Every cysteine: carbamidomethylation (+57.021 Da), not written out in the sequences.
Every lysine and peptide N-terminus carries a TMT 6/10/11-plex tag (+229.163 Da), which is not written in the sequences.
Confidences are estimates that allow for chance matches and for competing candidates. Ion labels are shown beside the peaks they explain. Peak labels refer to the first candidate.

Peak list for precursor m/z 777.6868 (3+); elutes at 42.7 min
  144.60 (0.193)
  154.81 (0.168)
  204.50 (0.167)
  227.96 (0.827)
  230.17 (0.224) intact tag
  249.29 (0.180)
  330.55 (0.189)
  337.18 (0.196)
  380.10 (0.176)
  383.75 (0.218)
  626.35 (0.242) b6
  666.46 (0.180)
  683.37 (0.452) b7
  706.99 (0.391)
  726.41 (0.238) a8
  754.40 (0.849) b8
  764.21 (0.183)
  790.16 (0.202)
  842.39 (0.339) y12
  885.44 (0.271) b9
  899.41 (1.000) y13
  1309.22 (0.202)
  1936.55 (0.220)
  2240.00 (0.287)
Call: PGGGAGGAMNSTNMGGGGGGGGGGGPR
Probability: 60%
Not ruled out: none
Precursor neutral mass: 2330.039 Da

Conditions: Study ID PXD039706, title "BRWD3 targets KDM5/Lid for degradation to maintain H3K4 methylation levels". The origin of the sample is Drosophila melanogaster. Proteins were cut into peptides with trypsin. The instrument in this experiment was Orbitrap Fusion; ions were fragmented by HCD.